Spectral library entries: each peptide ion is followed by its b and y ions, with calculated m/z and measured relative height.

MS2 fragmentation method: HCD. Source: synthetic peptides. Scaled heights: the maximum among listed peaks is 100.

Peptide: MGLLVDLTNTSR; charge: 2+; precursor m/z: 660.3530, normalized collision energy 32
• 1188.658/7.75 y11
• 1131.637/3.02 y10
• 1018.553/37.01 y9
• 905.469/89.94 y8
• 806.400/100.00 y7
• 691.373/35.35 y6
• 629.333/1.78 b6
• 578.289/20.96 y5
• 514.306/2.51 b5
• 477.242/7.42 y4
• 415.237/12.12 b4
• 363.199/1.76 y3
• 302.153/74.41 b3
• 262.151/2.48 y2
• 189.069/34.47 b2
• 175.119/5.00 y1

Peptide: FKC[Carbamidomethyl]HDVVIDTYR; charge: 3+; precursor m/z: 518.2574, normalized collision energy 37
• 1117.564/2.65 y9
• 980.505/13.49 y8
• 886.424/11.08 b7
• 865.478/14.89 y7
• 787.356/23.38 b6
• 766.409/46.75 y6
• 703.348/2.71 y11²⁺
• 688.287/31.93 b5
• 667.341/100.00 y5
• 639.301/3.00 y10²⁺
• 608.295/0.81 b10²⁺
• 573.260/6.27 b4
• 559.285/4.22 y9²⁺
• 554.257/91.75 y4
• 500.258/0.88 b8²⁺
• 443.716/6.49 b7²⁺
• 439.230/84.33 y3
• 436.201/5.97 b3
• 394.181/29.44 b6²⁺
• 344.647/55.27 b5²⁺
• 338.182/9.51 y2
• 287.134/4.65 b4²⁺
• 276.171/4.15 b2
• 175.119/24.74 y1

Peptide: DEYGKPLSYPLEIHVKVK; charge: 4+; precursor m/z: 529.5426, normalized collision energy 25
• 890.425/4.32 b8
• 761.953/17.66 y13²⁺
• 667.379/2.89 y17³⁺
• 656.885/9.04 y11²⁺
• 624.365/100.00 y16³⁺
• 613.369/6.14 y10²⁺
• 570.010/23.17 y15³⁺
• 531.837/48.19 y9²⁺
• 508.305/6.66 y13³⁺
• 473.345/1.63 y4
• 409.248/3.12 y10³⁺
• 408.140/1.77 b3
• 362.247/2.60 y6²⁺
• 354.894/7.01 y9³⁺
• 245.077/36.72 b2
• 147.113/6.60 y1

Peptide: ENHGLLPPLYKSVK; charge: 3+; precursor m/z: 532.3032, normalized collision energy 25
• 1134.594/0.56 b10
• 971.531/1.07 b9
• 931.561/15.73 y8
• 834.508/51.07 y7
• 761.394/2.78 b7
• 737.456/12.25 y6
• 724.898/1.53 b13²⁺
• 676.408/7.36 y12²⁺
• 675.364/2.33 b12²⁺
• 664.341/56.10 b6
• 624.372/17.87 y5
• 607.879/7.73 y11²⁺
• 579.368/0.56 y10²⁺
• 567.801/0.61 b10²⁺
• 551.257/15.36 b5
• 522.826/2.37 y9²⁺
• 486.269/2.01 b9²⁺
• 466.284/100.00 y8²⁺
• 461.308/3.61 y4
• 438.173/2.67 b4
• 429.727/9.47 b8²⁺
• 417.758/6.45 y7²⁺
• 381.201/28.66 b7²⁺
• 381.152/4.36 b3
• 333.213/2.32 y3
• 332.674/2.84 b6²⁺
• 312.689/1.73 y5²⁺
• 246.181/0.45 y2
• 244.093/2.10 b2
• 147.113/5.43 y1

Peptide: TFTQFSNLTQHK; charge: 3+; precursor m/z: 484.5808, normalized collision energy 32
• 974.505/100.00 y8
• 939.457/3.63 b8
• 827.437/57.91 y7
• 740.405/28.30 y6
• 626.362/21.94 y5
• 602.309/25.59 y10²⁺
• 513.278/62.60 y4
• 487.756/6.81 y8²⁺
• 414.222/5.44 y7²⁺
• 412.230/5.11 y3
• 370.706/3.95 y6²⁺
• 284.172/49.05 y2
• 249.123/46.73 b2
• 147.113/19.73 y1